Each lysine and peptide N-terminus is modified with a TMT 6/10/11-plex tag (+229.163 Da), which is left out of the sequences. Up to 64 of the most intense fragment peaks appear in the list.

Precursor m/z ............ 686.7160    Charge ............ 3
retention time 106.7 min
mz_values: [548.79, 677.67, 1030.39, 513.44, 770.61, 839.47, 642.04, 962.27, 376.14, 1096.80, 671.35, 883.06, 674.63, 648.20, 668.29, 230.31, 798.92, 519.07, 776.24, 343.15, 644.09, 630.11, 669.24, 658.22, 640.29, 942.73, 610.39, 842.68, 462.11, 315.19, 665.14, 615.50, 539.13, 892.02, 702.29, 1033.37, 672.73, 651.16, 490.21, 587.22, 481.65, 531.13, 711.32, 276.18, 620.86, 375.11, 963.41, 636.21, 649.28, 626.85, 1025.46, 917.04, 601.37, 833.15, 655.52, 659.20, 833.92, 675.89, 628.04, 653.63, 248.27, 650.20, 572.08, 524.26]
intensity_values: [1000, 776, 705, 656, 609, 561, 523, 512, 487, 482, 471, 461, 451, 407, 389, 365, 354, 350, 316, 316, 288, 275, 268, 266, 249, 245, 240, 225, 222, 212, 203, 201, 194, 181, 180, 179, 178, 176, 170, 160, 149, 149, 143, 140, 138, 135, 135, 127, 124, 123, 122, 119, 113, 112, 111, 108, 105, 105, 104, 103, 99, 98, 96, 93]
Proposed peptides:
* ALLLAQWAWQEGSVTR [0.99]
Modifications: only the fixed ones
Explained intensity: 48%
Protein: Transducin beta-like protein 3 (TBL3, Q12788)
Protein positions: 87-102
Species: Homo sapiens
Precursor neutral mass: 2057.126 Da
Residues whose order the peaks leave open: A1-L4
Annotated peaks: 276.18 y2; 375.11 y3; 462.11 y4; 481.65 y8(2+); 519.07 y5; 548.79 b8(2+); 610.39 y10(2+); 630.11 y6-H2O; 640.29 b4; 642.04 b9(2+); 648.20 y6; 649.28 y6 isotope; 674.63 y11(2+); 711.32 b5; 770.61 b11(2+); 776.24 y7; 798.92 b12(2+); 839.47 b6; 842.68 b13(2+); 883.06 b14-H2O(2+); 892.02 b14(2+); 942.73 b15(2+); 962.27 y8; 963.41 y8 isotope; 1025.46 b7; 1033.37 y9

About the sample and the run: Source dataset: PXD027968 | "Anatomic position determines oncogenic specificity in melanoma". The material is from Homo sapiens. Experimental condition: strain: WM3918; material: melanoma cells; genotype: CRKL overexpression; extract: anti-V5 immunoprecipitation; multiplexed groups: V5-tagged CRKL bait (6 replicates) and untagged CRKL control (5 replicates). Digested with trypsin. Recorded with CID fragmentation (instrument: Orbitrap Fusion Lumos). Fragment m/z values are accurate only to about 0.5.